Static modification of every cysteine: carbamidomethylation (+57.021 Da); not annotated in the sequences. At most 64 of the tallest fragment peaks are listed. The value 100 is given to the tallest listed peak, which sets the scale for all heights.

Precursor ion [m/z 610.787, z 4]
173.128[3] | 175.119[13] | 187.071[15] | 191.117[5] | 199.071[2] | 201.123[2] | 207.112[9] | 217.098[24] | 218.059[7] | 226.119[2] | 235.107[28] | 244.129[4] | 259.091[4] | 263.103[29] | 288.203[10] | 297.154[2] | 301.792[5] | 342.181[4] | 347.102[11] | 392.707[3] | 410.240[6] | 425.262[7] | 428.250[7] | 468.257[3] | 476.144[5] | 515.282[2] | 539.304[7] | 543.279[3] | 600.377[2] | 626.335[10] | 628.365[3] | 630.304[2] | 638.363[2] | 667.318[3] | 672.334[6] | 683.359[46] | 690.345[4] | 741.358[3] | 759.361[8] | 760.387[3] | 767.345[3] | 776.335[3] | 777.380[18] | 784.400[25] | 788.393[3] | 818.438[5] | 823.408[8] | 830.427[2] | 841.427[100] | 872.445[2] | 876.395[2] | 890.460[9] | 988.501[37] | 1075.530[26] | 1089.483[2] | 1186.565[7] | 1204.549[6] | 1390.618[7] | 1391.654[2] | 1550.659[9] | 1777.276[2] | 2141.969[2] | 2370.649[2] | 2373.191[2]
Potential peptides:
#1 FDADKLSICGEESFGTGSNHIR (0.99)
Modifications: only the fixed ones; Backbone bonds with an ion: 16 of 21; Termini: one end was not made by the enzyme
Assignments:
173.128[3] "int(LS-28)" | 175.119[13] "y1" | 187.071[15] "int(DA)" | 191.117[5] "?" | 199.071[2] "?" | 201.123[2] "int(LS)" | 207.112[9] "?" | 217.098[24] "?" | 218.059[7] "int(CG)" | 226.119[2] "?" | 235.107[28] "a2" | 244.129[4] "int(DK)" | 259.091[4] "int(EE)" | 263.103[29] "b2" | 288.203[10] "y2" | 297.154[2] "?" | 301.792[5] "?" | 342.181[4] "y6^2+" | 347.102[11] "int(CGE)" | 392.707[3] "y7^2+" | 410.240[6] "?" | 425.262[7] "y3" | 428.250[7] "int(ADKL)" | 468.257[3] "?" | 476.144[5] "int(CGEE)" | 515.282[2] "?" | 539.304[7] "y4" | 543.279[3] "?" | 600.377[2] "?" | 626.335[10] "y5" | 628.365[3] "?" | 630.304[2] "?" | 638.363[2] "?" | 667.318[3] "y12^2+" | 672.334[6] "b6-18" | 683.359[46] "y6" | 690.345[4] "b6" | 741.358[3] "?" | 759.361[8] "b7-18" | 760.387[3] "?" | 767.345[3] "?" | 776.335[3] "?" | 777.380[18] "b7" | 784.400[25] "y7" | 788.393[3] "?" | 818.438[5] "?" | 823.408[8] "y8-18" | 830.427[2] "?" | 841.427[100] "y8" | 872.445[2] "b8-18" | 876.395[2] "?" | 890.460[9] "b8" | 988.501[37] "y9" | 1075.530[26] "y10" | 1089.483[2] "?" | 1186.565[7] "y11-18" | 1204.549[6] "?" | 1390.618[7] "y13" | 1391.654[2] "?" | 1550.659[9] "y14" | 1777.276[2] "?" | 2141.969[2] "?" | 2370.649[2] "?" | 2373.191[2] "?"

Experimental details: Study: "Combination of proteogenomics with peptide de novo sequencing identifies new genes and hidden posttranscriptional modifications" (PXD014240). Source organism: Sordaria macrospora. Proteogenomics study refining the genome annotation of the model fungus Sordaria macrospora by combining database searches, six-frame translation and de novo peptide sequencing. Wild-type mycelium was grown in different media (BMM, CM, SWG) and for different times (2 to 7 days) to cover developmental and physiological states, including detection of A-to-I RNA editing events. Sample conditions: strain: R19027 (wild type); genotype: wild type; genome: PRJNA391581; material: mycelium; time: 7 days; medium: BMM liquid medium; method: trypsin digestion, pH 8. Enzyme: trypsin.